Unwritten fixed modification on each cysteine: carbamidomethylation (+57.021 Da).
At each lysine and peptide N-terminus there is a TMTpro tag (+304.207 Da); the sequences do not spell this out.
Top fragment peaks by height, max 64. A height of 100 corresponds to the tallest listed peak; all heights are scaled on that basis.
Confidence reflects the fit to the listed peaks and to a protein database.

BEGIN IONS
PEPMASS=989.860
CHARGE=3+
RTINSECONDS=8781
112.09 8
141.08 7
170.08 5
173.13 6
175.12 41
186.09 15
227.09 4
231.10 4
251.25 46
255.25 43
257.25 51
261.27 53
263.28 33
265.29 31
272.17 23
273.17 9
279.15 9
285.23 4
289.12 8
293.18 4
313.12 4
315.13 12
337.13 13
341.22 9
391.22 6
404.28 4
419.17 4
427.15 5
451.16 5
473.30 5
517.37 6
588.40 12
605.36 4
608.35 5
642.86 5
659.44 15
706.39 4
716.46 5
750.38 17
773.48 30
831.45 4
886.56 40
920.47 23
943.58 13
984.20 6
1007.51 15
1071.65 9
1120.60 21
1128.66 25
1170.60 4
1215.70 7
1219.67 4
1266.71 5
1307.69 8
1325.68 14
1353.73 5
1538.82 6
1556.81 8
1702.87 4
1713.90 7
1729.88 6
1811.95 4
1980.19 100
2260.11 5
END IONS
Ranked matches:
- VLAAGGLGQGSSSGQSSVLSGISLYDPR, 99%
Modifications: only the fixed ones
Calculated mass: 2966.5634 Da
Bonds covered: 18 of 27
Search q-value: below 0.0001
Annotated peaks: 175.12 (y1 +R) | 272.17 (y2 +P) | 750.38 (y6) | 920.47 (y8 +GI) | 1007.51 (y9 +S) | 1120.60 (y10 +L) | 1219.67 (y11 +V) | 404.28 (b1 +V) | 517.37 (b2 +L) | 588.40 (b3 +A) | 659.44 (b4 +A) | 716.46 (b5 +G) | 773.48 (b6 +G) | 886.56 (b7 +L) | 943.58 (b8 +G) | 1071.65 (b9 +Q) | 1128.66 (b10 +G) | 1215.70 (b11 +S) | 1556.81 (b15-H2O) | 984.20 (parent-NH3(3+)) | 112.09 (imm(R-NH3))

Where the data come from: Biological source: Cricetulus griseus. The study examines how S-sulfocysteine, a cysteine derivative used in feeds, is taken up and metabolized by antibody-producing CHO-K1 GS cells during a fed-batch process. Cells fed cysteine or S-sulfocysteine were sampled over culture days for metabolomics and TMT-based proteomics. These runs are high-pH fractions of one TMT-multiplexed day-10 proteome sample. The sample: run type: fraction series; strain: CHO-K1 GS; material: cells; extract: tryptic peptides, high pH reversed-phase fraction; fraction: fraction 4. Proteins were proteolysed with trypsin. What were the spectra measured on? timsTOF Pro.